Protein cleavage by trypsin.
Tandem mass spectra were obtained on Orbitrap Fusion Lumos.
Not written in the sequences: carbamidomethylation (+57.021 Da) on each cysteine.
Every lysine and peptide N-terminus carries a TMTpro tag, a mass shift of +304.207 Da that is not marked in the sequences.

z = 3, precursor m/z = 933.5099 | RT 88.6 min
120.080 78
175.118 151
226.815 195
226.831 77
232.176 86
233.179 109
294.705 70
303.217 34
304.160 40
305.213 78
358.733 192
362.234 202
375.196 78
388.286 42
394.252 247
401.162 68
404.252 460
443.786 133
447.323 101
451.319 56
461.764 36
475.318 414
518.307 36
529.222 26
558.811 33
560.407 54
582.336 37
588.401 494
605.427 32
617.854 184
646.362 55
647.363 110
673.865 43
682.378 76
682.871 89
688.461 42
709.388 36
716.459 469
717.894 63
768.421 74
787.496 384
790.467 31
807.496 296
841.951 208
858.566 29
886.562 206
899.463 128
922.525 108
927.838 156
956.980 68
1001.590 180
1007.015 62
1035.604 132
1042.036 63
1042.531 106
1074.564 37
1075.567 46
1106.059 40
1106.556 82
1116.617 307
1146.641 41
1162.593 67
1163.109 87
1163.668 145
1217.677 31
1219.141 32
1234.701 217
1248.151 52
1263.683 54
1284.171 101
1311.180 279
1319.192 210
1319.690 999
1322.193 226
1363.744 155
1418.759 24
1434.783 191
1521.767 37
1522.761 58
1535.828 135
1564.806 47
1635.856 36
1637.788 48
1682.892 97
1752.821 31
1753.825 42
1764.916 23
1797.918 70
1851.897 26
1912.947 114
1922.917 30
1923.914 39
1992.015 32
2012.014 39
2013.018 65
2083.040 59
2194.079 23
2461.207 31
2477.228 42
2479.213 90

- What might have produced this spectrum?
  GLLQAVDDFTAEAQLDKAER 0.99

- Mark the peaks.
  120.080 = imm F, 175.118 = y1, 304.160 = y2, 305.213 = tag ion, 362.234 = b1, 375.196 = y3, 401.162 = AVDD internal, 404.252 = y4++, 447.323 = a2, 461.764 = y5++, 475.318 = b2, 518.307 = y6++, 560.407 = a3, 582.336 = y7++, 588.401 = b3, 617.854 = y8++, 673.865 = y9-NH3++, 682.378 = y9++, 688.461 = a4, 716.459 = b4, 717.894 = y10++, 768.421 = y11++, 787.496 = b5, 790.467 = y4-NH3, 807.496 = y4, 841.951 = y12++, 858.566 = a6, 886.562 = b6, 899.463 = y13++, 922.525 = y5, 927.838 = p-NH3+++, 956.980 = y14++, 1001.590 = b7, 1035.604 = y6, 1042.036 = y16++, 1042.531 = y16++ 13C, 1106.059 = y17++, 1106.556 = y17++ 13C, 1116.617 = b8, 1146.641 = y7-NH3, 1162.593 = y18++, 1163.668 = y7, 1217.677 = y8-NH3, 1219.141 = y19++, 1234.701 = y8, 1263.683 = b9, 1363.744 = y9, 1434.783 = y10, 1535.828 = y11, 1564.806 = b12, 1635.856 = b13, 1682.892 = y12, 1797.918 = y13, 1912.947 = y14, 1992.015 = b16, 2012.014 = y15, 2013.018 = y15 13C, 2083.040 = y16, 2194.079 = y17-NH3

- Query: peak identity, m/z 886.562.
  The peak at m/z 886.562 is the ion b6, which here means the first 6 residues (GLLQAV), charge 1+.